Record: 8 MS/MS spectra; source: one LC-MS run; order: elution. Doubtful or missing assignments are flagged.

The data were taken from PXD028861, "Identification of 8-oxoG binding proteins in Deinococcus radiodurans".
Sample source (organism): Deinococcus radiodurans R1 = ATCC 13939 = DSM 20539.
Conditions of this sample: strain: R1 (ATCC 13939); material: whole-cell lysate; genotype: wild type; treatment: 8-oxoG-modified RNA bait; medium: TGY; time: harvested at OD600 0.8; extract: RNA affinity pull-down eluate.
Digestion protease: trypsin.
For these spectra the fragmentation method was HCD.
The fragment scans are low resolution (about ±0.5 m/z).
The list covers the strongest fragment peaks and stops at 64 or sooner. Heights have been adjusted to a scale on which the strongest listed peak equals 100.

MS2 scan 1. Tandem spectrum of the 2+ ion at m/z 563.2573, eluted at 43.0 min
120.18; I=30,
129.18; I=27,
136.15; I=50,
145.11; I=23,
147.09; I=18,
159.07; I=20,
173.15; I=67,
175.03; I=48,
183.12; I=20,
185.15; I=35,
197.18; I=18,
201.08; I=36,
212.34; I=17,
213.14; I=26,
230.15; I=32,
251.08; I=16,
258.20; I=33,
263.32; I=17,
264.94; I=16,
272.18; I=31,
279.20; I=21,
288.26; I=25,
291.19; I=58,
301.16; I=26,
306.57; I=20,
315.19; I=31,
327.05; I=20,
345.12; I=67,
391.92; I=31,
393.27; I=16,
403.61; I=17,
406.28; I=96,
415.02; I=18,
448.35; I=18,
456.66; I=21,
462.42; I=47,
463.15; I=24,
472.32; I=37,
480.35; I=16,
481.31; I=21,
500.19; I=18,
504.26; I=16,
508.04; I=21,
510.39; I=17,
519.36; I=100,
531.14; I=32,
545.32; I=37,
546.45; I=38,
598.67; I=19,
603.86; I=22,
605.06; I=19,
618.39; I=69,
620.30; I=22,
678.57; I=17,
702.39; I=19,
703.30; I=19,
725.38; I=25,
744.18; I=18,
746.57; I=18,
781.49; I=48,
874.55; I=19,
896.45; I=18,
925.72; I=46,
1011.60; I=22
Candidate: DGGDYVLN(+0.98)GSK (99%)
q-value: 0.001; Protein's organism: Deinococcus radiodurans
Peak annotations: 129.18 [y_1-H2O] | 136.15 [Y immonium] | 145.11 [a_2] | 147.09 [y_1] | 173.15 [b_2] | 230.15 [b_3] | 291.19 [y_3] | 345.12 [b_4] | 406.28 [y_4] | 519.36 [y_5] | 618.39 [y_6] | 702.39 [b_7-H2O] | 781.49 [y_7] | 896.45 [y_8]

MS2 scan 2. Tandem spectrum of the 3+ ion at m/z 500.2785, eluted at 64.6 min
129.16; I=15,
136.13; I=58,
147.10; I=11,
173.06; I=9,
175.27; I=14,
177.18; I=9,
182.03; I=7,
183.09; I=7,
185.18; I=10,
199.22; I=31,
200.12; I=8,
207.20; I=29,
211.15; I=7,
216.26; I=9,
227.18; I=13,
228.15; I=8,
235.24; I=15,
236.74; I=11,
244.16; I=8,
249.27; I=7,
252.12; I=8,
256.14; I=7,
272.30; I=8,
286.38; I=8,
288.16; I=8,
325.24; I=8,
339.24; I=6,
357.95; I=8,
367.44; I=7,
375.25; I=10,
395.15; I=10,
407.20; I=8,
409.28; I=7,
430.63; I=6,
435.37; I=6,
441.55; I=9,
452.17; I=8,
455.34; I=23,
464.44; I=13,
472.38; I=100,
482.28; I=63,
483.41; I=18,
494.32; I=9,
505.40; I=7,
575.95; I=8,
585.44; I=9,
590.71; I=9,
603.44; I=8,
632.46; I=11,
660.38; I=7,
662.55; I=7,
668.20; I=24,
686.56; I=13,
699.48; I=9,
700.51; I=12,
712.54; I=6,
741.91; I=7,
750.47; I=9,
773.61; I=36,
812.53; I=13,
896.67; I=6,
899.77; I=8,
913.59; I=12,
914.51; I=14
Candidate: YALNHSLNLPTVR as its M+1 isotope (99%)
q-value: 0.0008; Protein's organism: Deinococcus radiodurans
Peak annotations: 136.13 [Y immonium] | 175.27 [y_1] | 207.20 [a_2] | 235.24 [b_2] | 236.74 [y_4++] | 375.25 [y_3] | 441.55 [y_8-H2O++] | 455.34 [y_4-NH3] | 472.38 [y_4] | 494.32 [parent-H2O+++] | 575.95 [y_10++] | 585.44 [y_5] | 632.46 [y_11++] | 662.55 [b_12++] | 668.20 [y_12++] | 686.56 [b_6] | 699.48 [y_6] | 812.53 [y_7] | 899.77 [y_8] | 913.59 [b_8]

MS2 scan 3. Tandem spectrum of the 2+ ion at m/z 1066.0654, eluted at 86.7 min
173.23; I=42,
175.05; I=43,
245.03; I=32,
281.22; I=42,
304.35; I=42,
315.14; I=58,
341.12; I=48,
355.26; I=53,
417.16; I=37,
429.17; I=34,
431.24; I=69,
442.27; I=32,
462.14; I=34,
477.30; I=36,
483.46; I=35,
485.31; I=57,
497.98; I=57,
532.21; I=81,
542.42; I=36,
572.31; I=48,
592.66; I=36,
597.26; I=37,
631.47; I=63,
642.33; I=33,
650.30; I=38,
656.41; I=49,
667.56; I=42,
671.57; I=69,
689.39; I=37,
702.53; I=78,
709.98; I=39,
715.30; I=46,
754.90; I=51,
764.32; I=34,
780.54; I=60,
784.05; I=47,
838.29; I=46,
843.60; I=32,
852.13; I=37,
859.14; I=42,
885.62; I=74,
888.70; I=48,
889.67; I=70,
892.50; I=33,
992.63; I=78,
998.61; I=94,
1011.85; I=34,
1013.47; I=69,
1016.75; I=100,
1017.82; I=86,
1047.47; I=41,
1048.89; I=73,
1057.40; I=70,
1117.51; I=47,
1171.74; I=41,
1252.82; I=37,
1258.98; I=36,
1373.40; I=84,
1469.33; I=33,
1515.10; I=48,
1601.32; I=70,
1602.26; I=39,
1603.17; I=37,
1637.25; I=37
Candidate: LM(+15.99)AVVLDDQIQSVATINQR as its M+1 isotope (70%) or another sequence or form (30%)
Peak annotations: 175.05 [y_1] | 304.35 [a_3] | 417.16 [y_3] | 431.24 [b_4] | 631.47 [y_5] | 702.53 [y_6] | 888.70 [y_8] | 1016.75 [y_9]

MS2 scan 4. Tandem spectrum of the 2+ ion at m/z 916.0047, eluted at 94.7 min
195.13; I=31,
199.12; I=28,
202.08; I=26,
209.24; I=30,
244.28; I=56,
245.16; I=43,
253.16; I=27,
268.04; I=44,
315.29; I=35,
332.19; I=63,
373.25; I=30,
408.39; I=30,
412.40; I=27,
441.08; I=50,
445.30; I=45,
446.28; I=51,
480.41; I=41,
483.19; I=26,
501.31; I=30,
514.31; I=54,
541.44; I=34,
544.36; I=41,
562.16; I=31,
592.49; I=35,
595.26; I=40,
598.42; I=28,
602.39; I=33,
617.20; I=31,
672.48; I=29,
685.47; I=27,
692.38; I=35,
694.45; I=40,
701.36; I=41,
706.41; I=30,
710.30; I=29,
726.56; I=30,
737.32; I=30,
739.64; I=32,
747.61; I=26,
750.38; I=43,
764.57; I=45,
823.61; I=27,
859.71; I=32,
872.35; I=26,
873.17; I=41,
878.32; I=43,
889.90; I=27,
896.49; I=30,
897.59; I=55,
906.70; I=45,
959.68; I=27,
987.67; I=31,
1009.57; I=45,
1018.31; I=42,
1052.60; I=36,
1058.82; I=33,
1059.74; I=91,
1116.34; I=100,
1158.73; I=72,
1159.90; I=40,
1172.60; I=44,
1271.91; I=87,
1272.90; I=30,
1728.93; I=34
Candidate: LNPSFIVTVTDVSNVPK as its M+1 isotope (99%)
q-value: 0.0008; Protein's organism: Deinococcus radiodurans
Peak annotations: 244.28 [y_2] | 412.40 [b_4] | 541.44 [b_5-H2O] | 544.36 [y_5] | 672.48 [b_6] | 710.30 [y_13++] | 906.70 [parent-H2O++] | 1059.74 [y_10] | 1158.73 [y_11] | 1159.90 [y_11 isotope] | 1271.91 [y_12] | 1272.90 [y_12 isotope]

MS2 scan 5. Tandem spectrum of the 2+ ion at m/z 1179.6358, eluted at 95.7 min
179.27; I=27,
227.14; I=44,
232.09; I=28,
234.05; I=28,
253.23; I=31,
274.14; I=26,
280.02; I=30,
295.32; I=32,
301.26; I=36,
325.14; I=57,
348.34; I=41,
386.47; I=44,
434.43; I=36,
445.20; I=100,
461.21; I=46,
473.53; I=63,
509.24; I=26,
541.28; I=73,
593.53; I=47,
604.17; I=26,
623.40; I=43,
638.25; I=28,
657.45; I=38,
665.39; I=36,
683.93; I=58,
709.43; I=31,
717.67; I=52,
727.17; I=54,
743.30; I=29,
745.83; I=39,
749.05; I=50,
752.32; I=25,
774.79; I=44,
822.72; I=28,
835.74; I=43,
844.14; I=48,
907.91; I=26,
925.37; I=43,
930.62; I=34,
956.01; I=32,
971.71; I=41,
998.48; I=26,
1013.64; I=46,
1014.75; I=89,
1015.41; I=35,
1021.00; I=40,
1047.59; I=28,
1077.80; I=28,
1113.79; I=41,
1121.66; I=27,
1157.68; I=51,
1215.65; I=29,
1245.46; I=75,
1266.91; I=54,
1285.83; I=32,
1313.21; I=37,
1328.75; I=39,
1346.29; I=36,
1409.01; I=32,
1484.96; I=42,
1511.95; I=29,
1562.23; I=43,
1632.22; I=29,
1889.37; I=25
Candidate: APVTTGSLFVGTNVPGSTVIIN(+0.98)GR (55%) or another sequence or form (45%)
Peak annotations: 232.09 [y_2] | 509.24 [b_6-H2O] | 709.43 [b_8-H2O] | 727.17 [b_8] | 743.30 [y_15++] | 1014.75 [y_10] | 1113.79 [y_11] | 1245.46 [b_13] | 1328.75 [y_13] | 1484.96 [y_15]

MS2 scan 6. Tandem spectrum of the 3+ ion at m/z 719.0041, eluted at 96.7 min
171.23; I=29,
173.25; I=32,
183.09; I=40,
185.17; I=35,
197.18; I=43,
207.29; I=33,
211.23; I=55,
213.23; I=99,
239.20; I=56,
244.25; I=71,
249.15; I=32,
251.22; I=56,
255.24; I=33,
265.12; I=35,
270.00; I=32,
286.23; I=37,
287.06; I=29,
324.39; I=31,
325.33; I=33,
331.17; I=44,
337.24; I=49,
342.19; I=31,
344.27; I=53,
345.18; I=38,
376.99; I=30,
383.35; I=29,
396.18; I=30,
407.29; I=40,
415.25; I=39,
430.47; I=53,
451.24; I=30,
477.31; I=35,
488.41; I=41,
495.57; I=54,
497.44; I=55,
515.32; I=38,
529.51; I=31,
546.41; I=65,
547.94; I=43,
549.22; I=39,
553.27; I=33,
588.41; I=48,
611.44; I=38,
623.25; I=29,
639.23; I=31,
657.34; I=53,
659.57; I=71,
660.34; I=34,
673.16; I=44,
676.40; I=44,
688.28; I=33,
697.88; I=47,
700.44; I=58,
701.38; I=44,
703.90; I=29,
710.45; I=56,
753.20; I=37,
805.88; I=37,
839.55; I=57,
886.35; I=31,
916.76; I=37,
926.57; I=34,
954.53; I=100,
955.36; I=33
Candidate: GDPLLYTPDEVDYMDVSPK as its M+1 isotope (99%)
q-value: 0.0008; Protein's organism: Deinococcus radiodurans
Peak annotations: 173.25 [b_2] | 244.25 [y_2] | 331.17 [y_3] | 383.35 [b_4] | 430.47 [y_4] | 659.57 [b_6] | 676.40 [y_6] | 697.88 [y_12++] | 839.55 [y_7] | 954.53 [y_8] | 955.36 [y_8 isotope]

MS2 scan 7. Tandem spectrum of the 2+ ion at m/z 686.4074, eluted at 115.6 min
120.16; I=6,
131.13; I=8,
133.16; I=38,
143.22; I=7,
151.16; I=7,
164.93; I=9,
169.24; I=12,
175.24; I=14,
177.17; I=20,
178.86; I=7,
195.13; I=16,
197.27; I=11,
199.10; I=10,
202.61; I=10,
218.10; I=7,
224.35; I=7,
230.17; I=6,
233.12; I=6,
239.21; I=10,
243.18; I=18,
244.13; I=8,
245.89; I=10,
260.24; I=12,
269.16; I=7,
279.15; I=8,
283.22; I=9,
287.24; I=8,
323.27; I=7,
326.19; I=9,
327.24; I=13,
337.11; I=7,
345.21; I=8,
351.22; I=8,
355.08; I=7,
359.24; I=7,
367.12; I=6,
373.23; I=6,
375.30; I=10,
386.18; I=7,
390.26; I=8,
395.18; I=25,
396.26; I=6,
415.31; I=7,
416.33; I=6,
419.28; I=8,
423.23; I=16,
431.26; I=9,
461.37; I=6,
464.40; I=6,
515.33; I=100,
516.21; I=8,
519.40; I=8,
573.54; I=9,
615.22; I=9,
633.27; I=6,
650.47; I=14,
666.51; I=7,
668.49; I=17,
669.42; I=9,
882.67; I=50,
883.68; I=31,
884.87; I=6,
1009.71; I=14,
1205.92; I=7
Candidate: ELFVPVIGDIIR as its M+1 isotope (80%) or another sequence or form (20%)
Peak annotations: 120.16 [F immonium] | 175.24 [y_1] | 243.18 [b_2] | 390.26 [b_3] | 461.37 [a_4] | 573.54 [y_5] | 882.67 [y_8] | 883.68 [y_8 isotope]

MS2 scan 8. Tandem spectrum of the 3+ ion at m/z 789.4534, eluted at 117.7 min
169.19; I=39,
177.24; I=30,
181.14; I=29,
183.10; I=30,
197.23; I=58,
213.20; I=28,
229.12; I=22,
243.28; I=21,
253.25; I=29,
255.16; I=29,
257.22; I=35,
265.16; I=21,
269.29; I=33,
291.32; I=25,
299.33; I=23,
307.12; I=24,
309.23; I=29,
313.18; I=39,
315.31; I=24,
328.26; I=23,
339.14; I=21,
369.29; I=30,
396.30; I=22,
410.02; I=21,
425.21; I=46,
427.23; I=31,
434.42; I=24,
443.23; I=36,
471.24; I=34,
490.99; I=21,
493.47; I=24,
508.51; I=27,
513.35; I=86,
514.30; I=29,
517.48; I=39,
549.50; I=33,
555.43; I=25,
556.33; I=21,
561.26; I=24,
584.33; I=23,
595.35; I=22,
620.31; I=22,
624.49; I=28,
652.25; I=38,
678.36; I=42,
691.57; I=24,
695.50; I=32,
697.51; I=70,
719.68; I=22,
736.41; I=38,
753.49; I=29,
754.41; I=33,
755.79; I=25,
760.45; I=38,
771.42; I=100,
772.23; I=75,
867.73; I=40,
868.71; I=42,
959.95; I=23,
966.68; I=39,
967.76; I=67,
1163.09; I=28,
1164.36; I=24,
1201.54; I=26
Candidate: GQGLLLAM(+15.99)QFQPVVGLALPGAIR as its M+1 isotope (75%) or another sequence or form (25%)
Peak annotations: 243.28 [b_3] | 257.22 [y_5++] | 328.26 [a_4] | 339.14 [b_4-NH3] | 434.42 [y_9++] | 513.35 [y_5] | 514.30 [y_5 isotope] | 691.57 [b_13-H2O++] | 697.51 [y_7] | 719.68 [y_14++] | 867.73 [y_9] | 966.68 [y_10]